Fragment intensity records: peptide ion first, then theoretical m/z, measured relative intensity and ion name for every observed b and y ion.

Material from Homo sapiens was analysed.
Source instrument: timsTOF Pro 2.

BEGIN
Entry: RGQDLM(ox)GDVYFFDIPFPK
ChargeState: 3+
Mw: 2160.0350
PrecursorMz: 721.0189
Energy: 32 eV
mass/charge & height % & annotation \\
342.188 & 68.1 & b3 \\
445.195 & 95.0 & b8++ \\
488.287 & 100.0 & y4 \\
570.299 & 59.6 & b5 \\
576.261 & 87.9 & b10++ \\
716.398 & 92.9 & y6 \\
717.335 & 42.6 & b6 \\
863.466 & 75.2 & y7 \\
889.383 & 34.7 & b8 \\
988.452 & 53.2 & b9 \\
1010.535 & 77.3 & y8 \\
1151.515 & 78.7 & b10 \\
1173.598 & 40.4 & y9 \\
END

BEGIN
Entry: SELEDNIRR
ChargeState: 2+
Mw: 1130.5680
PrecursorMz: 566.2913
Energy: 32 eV
mass/charge & height % & annotation \\
217.082 & 88.7 & b2 \\
330.166 & 57.7 & b3 \\
444.304 & 73.2 & y3 \\
459.209 & 54.8 & b4 \\
558.347 & 70.8 & y4 \\
574.235 & 100.0 & b5 \\
673.374 & 23.2 & y5 \\
802.417 & 39.3 & y6 \\
915.501 & 51.2 & y7 \\
957.464 & 32.2 & b8 \\
END

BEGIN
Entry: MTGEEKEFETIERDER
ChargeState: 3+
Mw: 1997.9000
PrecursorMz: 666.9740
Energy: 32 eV
mass/charge & height % & annotation \\
304.162 & 51.7 & y2 \\
419.159 & 54.9 & b4 \\
459.736 & 50.0 & y7++ \\
548.202 & 69.2 & b5 \\
575.290 & 54.9 & y4 \\
726.360 & 100.0 & y11++ \\
848.380 & 64.3 & b14++ \\
855.402 & 60.4 & y13++ \\
883.913 & 65.9 & y14++ \\
934.437 & 95.1 & y15++ \\
1081.451 & 40.1 & b9 \\
END

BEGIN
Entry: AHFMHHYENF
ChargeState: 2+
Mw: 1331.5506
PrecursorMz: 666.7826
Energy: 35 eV
mass/charge & height % & annotation \\
280.129 & 80.4 & y2 \\
356.172 & 92.0 & b3 \\
487.212 & 95.7 & b4 \\
572.235 & 60.2 & y4 \\
624.271 & 55.1 & b5 \\
709.294 & 89.8 & y5 \\
761.330 & 100.0 & b6 \\
846.353 & 55.8 & y6 \\
977.393 & 56.5 & y7 \\
1053.436 & 60.2 & b8 \\
1124.462 & 42.7 & y8 \\
END